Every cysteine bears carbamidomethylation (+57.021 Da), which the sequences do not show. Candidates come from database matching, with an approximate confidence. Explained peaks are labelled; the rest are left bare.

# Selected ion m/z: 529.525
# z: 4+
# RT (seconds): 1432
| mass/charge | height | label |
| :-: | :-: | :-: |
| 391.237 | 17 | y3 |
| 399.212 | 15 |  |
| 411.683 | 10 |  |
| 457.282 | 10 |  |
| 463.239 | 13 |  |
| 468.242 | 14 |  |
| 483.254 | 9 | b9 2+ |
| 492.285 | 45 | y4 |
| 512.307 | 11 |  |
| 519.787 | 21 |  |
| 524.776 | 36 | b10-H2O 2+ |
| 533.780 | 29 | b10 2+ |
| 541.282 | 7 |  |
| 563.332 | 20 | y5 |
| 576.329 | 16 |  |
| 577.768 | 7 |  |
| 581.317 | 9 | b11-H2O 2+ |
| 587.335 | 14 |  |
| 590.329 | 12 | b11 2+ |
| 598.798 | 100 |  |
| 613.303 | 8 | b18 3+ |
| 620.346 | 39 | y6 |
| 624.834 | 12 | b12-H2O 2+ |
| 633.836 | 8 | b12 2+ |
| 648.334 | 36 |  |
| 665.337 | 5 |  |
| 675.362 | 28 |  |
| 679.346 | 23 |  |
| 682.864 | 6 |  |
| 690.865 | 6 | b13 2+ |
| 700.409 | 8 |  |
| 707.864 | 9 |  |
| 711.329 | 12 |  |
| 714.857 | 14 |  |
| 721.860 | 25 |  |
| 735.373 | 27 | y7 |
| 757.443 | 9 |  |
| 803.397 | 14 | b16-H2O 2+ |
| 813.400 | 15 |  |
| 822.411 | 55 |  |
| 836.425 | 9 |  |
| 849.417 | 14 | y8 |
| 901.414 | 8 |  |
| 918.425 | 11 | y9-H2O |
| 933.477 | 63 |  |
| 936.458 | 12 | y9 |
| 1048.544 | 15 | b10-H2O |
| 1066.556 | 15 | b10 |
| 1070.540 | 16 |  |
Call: LIHDDKGSVTISNDGATIMK
Probability: 0.99
Lower-ranked matches: none found
PTMs: none; Calculated mass: 2114.0678 Da; Bond coverage: 10 of 19; Neutral mass: 2114.071 Da

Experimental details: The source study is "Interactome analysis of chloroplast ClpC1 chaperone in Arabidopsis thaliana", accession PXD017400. The specimen is from Arabidopsis thaliana. Recorded for this sample: material: rosette leaf, StrepTactin affinity eluate. Protease: trypsin. Recorded on Q Exactive.